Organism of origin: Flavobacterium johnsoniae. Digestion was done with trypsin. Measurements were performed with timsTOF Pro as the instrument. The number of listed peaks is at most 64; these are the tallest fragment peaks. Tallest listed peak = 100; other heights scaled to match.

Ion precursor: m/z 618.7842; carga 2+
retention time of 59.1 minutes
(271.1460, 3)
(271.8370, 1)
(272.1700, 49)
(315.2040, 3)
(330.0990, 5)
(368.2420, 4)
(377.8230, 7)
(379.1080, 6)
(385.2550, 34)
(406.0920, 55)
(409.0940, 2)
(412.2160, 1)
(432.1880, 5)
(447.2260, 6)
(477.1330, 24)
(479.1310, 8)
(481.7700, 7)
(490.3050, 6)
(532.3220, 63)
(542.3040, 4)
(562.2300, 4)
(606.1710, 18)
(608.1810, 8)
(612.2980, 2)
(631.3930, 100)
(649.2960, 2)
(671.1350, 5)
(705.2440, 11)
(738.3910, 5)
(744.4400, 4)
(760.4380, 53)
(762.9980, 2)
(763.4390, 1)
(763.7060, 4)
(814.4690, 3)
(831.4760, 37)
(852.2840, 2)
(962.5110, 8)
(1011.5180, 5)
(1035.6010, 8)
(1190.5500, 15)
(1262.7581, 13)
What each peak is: y2 at 272.1700, y3 at 385.2550, b3 at 406.0920, int AEVF at 447.2260, b4 at 477.1330, y4 at 532.3220, b5 at 606.1710, y5 at 631.3930, b6 at 705.2440, y6 at 760.4380, y7 at 831.4760, y8 at 962.5110
First choice: C(pyrocam)MMAEVFLPR
Match probability: 75%
Could also be: none